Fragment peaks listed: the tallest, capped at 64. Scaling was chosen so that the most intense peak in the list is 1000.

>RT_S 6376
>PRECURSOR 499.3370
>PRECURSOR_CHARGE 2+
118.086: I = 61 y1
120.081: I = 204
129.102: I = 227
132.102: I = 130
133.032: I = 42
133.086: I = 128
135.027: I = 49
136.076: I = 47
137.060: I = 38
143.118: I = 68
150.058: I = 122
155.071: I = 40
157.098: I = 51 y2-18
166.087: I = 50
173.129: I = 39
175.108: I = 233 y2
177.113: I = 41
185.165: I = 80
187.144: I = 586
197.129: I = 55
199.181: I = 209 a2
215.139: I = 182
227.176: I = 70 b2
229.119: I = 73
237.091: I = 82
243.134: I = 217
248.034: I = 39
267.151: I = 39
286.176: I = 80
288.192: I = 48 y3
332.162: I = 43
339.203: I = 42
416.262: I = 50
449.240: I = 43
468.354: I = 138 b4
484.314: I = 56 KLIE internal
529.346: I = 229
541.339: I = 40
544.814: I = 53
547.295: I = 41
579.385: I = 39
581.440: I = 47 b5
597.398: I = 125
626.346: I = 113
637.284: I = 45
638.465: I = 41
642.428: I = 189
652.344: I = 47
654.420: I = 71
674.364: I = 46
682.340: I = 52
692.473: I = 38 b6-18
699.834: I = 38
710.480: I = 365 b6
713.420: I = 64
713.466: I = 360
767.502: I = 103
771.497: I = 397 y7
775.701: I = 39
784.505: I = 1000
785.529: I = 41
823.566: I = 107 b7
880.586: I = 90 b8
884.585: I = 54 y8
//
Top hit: LLKLIEIGV
Confidence: 99%
Mods: none | Molecular formula: C48H88N10O12 | Theoretical neutral mass: 996.6583 Da | Precursor mass error: +1.1 ppm | Cleavages seen: 7 of 8 | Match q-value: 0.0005 | Protein: Vascular endothelial growth factor receptor 2 (KDR, P35968) | Observed mass: 996.659 Da | Residues the ladder does not order: K3-L4

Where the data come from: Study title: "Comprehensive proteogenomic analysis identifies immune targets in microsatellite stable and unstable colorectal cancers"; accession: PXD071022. The sample was taken from Homo sapiens. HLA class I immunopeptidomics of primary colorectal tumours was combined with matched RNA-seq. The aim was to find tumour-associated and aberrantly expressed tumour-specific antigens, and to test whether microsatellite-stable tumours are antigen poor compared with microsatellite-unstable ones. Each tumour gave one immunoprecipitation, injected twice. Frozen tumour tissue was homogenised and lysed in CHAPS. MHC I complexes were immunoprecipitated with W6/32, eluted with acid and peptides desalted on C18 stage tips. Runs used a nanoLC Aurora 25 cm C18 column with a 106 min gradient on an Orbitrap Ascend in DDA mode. The workflow contained no protease digestion step. Note that the instrument was Orbitrap Ascend.